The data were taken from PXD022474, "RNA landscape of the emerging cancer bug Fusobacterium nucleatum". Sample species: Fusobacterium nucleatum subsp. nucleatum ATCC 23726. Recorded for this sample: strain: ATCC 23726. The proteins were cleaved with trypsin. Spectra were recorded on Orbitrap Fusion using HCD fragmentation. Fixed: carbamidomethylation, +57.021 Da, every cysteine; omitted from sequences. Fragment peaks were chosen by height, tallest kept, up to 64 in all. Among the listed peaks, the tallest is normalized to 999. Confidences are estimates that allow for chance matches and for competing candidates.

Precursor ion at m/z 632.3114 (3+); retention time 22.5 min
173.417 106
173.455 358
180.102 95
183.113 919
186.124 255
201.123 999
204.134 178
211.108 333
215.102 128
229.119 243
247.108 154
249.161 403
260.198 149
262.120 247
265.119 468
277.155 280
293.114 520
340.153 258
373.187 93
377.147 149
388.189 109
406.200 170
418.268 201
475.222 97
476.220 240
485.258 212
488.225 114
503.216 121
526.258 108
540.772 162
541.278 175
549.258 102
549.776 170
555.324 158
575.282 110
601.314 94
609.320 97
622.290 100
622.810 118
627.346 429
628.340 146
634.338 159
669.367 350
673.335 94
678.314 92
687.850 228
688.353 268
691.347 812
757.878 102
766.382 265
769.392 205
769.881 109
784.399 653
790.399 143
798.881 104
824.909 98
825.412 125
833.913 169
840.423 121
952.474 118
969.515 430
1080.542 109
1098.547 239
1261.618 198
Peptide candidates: {"EVEYLYEGKN(deam)NHGTIK": "highly likely, 95%"}
Modifications: deamidation on N10
Theoretical neutral mass: 1893.9109 Da
Bond coverage: 11 of 15
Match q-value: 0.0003
Protein: MORN repeat protein (HMPREF0397_0213, D5RAH8)
Position in protein: 101-116
Precursor neutral mass: 1893.912 Da
Peak assignments: 186.124 (int(GK)); 201.123 (a2); 211.108 (b2-H2O); 229.119 (b2); 249.161 (int(YL-CO)); 260.198 (y2); 265.119 (int(EY-CO)); 277.155 (int(YL)); 293.114 (int(EY)); 340.153 (b3-H2O); 388.189 (int(EYL-H2O)); 406.200 (int(EYL)); 418.268 (y4); 485.258 (y9 2+); 503.216 (b4-H2O); 540.772 (y10-H2O 2+); 541.278 (y10-H2O 2+ M+1); 549.776 (y10 2+); 555.324 (y5); 622.810 (y11-NH3 2+); 669.367 (y6); 687.850 (y12 2+); 688.353 (y12 2+ M+1); 766.382 (y7-H2O); 769.392 (y13 2+); 784.399 (y7); 824.909 (y14-H2O 2+); 825.412 (y14-H2O 2+ M+1); 833.913 (y14 2+); 952.474 (y9-NH3); 969.515 (y9); 1080.542 (y10-H2O); 1098.547 (y10); 1261.618 (y11)